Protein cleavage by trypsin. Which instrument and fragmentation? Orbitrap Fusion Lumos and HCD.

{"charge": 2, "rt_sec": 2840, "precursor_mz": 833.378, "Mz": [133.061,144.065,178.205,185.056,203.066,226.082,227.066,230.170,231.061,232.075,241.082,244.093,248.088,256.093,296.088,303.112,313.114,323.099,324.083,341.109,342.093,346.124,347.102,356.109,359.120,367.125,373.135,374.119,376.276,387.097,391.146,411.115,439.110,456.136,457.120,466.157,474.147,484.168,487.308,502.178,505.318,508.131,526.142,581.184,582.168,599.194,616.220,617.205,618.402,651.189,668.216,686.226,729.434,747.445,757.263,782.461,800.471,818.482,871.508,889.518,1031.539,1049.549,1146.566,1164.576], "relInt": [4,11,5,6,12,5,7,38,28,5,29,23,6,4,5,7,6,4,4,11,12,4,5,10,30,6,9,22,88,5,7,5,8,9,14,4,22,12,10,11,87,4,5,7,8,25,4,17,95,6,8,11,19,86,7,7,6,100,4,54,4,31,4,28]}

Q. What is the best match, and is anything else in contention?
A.
#1 [Acetyl]-TDDQDC[Carbamidomethyl]AAELEK[TMT6plex] 0.99

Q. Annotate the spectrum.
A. {"b1": 144.065, "internal-DD-28": 203.066, "tag ion": 230.170, "internal-DD": 231.061, "internal-C[Carbamidomethyl]A": 232.075, "b2-18": 241.082, "internal-DQ": 244.093, "internal-C[Carbamidomethyl]AA": 303.112, "a3": 346.124, "internal-DC[Carbamidomethyl]A": 347.102, "b3-18": 356.109, "internal-DDQ": 359.120, "b3": 374.119, "y1": 376.276, "internal-DDQD": 474.147, "b4-18": 484.168, "y2-18": 487.308, "b4": 502.178, "y2": 505.318, "b5-18": 599.194, "b5": 617.205, "y3": 618.402, "y4-18": 729.434, "y4": 747.445, "y5-18": 800.471, "y5": 818.482, "y6-18": 871.508, "y6": 889.518, "y7-18": 1031.539, "y7": 1049.549, "y8-18": 1146.566, "y8": 1164.576}

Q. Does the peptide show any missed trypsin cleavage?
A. Missed cleavages: none.

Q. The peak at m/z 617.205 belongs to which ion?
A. m/z: 617.205 | Ion: b5 | Description: the first 5 residues (TDDQD), charge 1+